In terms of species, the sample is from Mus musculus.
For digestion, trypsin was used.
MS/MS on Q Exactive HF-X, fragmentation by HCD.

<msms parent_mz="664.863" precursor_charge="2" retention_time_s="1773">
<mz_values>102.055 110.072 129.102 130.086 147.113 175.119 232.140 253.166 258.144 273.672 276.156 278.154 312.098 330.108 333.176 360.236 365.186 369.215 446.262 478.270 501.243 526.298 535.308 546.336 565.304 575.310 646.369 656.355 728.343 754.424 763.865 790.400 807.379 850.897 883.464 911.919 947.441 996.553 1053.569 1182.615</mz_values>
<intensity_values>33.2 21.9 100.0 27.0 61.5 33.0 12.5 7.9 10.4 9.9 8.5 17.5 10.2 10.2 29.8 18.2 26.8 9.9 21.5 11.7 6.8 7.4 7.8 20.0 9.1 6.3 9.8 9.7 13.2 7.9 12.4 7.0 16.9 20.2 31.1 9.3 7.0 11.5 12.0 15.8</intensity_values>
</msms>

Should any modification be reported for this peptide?
No, there is none to report.

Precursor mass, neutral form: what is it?
Computed: 1327.711 Da. Method: (m/z − 1.00728) × 2.

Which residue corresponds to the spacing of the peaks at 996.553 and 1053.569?
For a gap of 57.016, the match is glycine (G), with residue mass 57.021.

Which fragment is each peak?
immonium E (102.055) | y1-H2O (129.102) | y1-NH3 (130.086) | y1 (147.113) | b2-NH3 (253.166) | y2-H2O (258.144) | y2 (276.156) | y3 (333.176) | y4 (446.262) | y5 (575.310) | prec-NH3 2+ (656.355) | b6 (754.424) | b7 (883.464) | b8 (996.553) | b9 (1053.569) | b10 (1182.615)

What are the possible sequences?
1. LRQENIELGEK	0.99

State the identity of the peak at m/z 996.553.
The peak at m/z 996.553 belongs to b8, i.e. the first 8 residues (LRQENIEL), charge 1+.